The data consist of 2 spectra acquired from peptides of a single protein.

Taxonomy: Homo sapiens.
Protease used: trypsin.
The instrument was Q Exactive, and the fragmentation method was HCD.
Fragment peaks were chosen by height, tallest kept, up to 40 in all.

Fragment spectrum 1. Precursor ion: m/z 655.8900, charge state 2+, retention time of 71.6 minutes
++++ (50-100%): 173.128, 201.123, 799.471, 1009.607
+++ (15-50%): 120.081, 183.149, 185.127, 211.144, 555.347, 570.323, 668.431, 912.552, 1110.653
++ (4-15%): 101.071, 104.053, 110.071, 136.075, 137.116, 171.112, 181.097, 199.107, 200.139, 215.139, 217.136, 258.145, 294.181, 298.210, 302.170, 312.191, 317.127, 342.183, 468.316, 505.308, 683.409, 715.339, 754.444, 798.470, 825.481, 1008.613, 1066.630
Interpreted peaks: 185.127 -> y1, 298.210 -> y2, 468.316 -> y4, 555.347 -> y5, 668.431 -> y6, 799.471 -> y7, 912.552 -> y8, 1009.607 -> y9, 505.308 -> y9 2+, 1110.653 -> y10, 201.123 -> b2, 302.170 -> b3, 173.128 -> a2, 171.112 -> GI internal, 181.097 -> TP-H2O internal, 183.149 -> PL-CO internal, 199.107 -> TP internal, 211.144 -> PL internal, 215.139 -> IT internal, 258.145 -> LSG internal, 294.181 -> ITP-H2O internal, 312.191 -> ITP internal, 342.183 -> PLM internal, 104.053 -> Imm-M
Sequence: SITPLMLSGIIR(+10) (prob. 99%)

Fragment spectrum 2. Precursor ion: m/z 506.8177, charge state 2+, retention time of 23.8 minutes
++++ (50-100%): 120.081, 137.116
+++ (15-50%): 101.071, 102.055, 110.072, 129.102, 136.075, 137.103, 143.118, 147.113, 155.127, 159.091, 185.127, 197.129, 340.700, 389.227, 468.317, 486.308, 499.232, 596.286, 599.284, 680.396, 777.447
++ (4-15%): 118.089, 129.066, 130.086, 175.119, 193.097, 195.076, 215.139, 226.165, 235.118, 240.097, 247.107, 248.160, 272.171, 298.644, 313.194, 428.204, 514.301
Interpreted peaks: 185.127 -> y1, 468.317 -> y4, 680.396 -> y6, 340.700 -> y6 2+, 777.447 -> y7, 389.227 -> y7 2+
Sequence: K(+8)VPPDGLLR(+10) (prob. 99%)

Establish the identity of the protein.
Lysine-specific demethylase 2B (KDM2B, Q8NHM5).

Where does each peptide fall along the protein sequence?
KVPPDGLLR (784-792), SITPLMLSGIIR (1112-1123).

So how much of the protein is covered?
21 of 1336 amino acid residues (2%).